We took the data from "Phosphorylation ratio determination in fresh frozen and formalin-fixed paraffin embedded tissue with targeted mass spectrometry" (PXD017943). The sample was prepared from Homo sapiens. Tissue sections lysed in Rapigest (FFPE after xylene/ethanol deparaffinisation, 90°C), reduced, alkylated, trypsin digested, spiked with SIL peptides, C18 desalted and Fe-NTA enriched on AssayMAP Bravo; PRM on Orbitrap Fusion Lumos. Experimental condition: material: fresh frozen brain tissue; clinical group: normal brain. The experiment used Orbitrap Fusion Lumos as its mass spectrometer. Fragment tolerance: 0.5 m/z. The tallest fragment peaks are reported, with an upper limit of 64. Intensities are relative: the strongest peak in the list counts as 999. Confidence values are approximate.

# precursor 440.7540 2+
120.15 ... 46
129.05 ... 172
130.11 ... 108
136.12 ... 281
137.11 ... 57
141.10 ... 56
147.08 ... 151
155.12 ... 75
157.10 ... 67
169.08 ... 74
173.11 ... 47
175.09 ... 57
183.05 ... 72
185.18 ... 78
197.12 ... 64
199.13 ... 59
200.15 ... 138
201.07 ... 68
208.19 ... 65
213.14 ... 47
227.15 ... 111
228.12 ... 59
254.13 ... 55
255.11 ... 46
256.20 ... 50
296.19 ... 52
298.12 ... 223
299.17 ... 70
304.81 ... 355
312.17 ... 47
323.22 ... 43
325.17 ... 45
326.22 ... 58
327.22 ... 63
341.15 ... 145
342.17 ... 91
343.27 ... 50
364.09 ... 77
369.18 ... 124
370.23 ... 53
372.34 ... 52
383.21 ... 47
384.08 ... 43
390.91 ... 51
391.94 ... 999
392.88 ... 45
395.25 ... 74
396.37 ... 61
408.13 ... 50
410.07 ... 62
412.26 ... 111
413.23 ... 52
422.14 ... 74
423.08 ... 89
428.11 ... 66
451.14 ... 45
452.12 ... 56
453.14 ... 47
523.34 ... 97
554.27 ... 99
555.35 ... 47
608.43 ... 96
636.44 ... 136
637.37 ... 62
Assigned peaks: 391.94 is prec-H3PO4(2+), 304.81 is b6-H3PO4(2+), 341.15 is b3, 200.15 is a2, 608.43 is b6-H3PO4, 175.09 is y1, 256.20 is y2-H2O, 323.22 is b3-H2O
Interpretation: KVIVS(+79.97)VR, fairly high, 85%
Mods: phosphorylation on S5
Calculated mass: 879.4943 Da
Matched intensity: 31%
From protein: Integral membrane protein GPR137B (GPR137B, O60478)
Position in protein: 188-194
Precursor neutral mass: 879.493 Da